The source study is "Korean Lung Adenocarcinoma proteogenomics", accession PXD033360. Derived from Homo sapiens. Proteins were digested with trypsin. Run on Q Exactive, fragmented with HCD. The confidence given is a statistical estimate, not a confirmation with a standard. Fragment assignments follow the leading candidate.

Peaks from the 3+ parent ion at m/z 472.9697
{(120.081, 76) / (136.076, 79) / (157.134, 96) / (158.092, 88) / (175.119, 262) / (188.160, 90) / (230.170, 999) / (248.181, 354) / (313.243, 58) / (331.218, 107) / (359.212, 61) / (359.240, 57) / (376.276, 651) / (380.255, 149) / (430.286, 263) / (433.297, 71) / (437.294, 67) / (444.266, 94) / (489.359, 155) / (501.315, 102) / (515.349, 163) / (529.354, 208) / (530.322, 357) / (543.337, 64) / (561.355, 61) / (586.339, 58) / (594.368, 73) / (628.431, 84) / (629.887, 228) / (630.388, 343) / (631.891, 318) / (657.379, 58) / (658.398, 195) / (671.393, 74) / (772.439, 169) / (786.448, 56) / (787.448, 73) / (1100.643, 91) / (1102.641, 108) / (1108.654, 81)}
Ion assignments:
376.276 y1 +K(tmt)
380.255 y4++ +NIR
331.218 b1 +(tmt)-T
430.286 b2 +V
529.354 b3 +V
658.398 b4 +E
772.439 b5 +N
515.349 y2-NH3
628.431 y3-NH3
230.170 tag ion
Candidates, best first:
#1 (tmt)-TVVENIRK(tmt) - 0.99
Elemental formula: C57[13C]8H115N15[15N]2O17 | Bond coverage: 6 of 7 | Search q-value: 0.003 | Source protein: Nuclear pore complex protein Nup107 (NUP107, P57740) | Residues: 638-645 | Precursor neutral mass: 1415.887 Da | Stretches of unproven order: I6-R7